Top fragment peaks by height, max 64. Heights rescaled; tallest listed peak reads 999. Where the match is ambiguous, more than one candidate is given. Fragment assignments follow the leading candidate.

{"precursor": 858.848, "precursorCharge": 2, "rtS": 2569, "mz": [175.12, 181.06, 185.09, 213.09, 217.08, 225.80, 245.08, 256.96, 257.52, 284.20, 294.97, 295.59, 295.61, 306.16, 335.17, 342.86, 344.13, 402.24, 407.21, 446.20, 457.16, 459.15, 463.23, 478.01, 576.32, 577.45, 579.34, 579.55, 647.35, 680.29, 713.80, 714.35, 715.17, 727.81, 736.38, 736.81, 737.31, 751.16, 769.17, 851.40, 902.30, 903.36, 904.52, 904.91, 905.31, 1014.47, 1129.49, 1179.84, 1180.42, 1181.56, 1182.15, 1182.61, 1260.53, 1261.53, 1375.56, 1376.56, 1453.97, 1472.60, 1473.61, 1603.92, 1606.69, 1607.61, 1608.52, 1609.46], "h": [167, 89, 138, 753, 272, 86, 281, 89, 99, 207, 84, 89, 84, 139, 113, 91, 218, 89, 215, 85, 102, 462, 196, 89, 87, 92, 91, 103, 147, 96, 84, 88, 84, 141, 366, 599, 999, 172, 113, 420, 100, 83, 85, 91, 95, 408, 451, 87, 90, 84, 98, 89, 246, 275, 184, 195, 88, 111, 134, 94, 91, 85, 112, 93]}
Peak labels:
175.12  y1
306.16  y2
407.21  y3
736.38  y5
851.40  y6
1014.47  y7
1129.49  y8
1260.53  y9
1375.56  y10
1472.60  y11
736.81  y11^2
245.08  b2
457.16  b4
727.81  y11-18^2
217.08  a2
344.13  int(PDM)
459.15  int(PDMD)
737.31  y11^2 M+1
1261.53  y9 M+1
1376.56  y10 M+1
1473.61  y11 M+1
Top hit: DEPDMDYDSK(gg)TMR
Assignment confidence: 0.99
Mods: a diglycine remnant of ubiquitin on K10
Formula: C68H105N19O29S2
Monoisotopic mass: 1715.6767 Da
Matched intensity: 56%
Backbone bonds with an ion: 10 of 12
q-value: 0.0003
Organism: Phaffia rhodozyma

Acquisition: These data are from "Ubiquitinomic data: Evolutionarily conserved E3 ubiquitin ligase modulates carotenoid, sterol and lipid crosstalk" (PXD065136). Source organism: Phaffia rhodozyma. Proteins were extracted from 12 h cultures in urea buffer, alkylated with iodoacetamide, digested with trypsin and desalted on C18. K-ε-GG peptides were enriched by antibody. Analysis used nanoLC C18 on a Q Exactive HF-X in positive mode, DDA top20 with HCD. Protease for the digest: trypsin. MS/MS on Q Exactive HF-X, fragmentation by HCD.